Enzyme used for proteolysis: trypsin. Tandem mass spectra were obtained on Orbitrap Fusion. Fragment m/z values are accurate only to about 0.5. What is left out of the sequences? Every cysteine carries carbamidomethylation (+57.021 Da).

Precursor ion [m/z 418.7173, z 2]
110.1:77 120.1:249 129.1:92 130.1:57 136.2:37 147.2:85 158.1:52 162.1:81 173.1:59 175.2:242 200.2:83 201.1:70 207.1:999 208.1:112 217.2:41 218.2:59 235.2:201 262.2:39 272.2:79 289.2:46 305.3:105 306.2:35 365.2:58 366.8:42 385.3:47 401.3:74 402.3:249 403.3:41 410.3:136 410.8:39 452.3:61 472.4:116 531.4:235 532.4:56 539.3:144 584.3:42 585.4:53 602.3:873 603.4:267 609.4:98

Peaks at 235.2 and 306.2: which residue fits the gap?
The gap is 71.0, which matches alanine (A), residue mass 71.0.

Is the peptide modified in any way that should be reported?
No, nothing to report.

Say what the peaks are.
y1 = 175.2, y2 = 289.2, y3 = 402.3, y4 = 531.4, y5 = 602.3, b2 = 235.2, b3 = 306.2, y1-NH3 = 158.1, y2-NH3 = 272.2, y3-NH3 = 385.3, y5-H2O = 584.3, y5-NH3 = 585.4, b2-H2O = 217.2, a2 = 207.1, immonium F = 120.1, y3 iso1 = 403.3, y4 iso1 = 532.4, y5 iso1 = 603.4

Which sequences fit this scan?
SFAELNR, firm, 99%

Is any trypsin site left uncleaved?
No missed sites.

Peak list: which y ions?
y1, y2, y3, y4 and y5.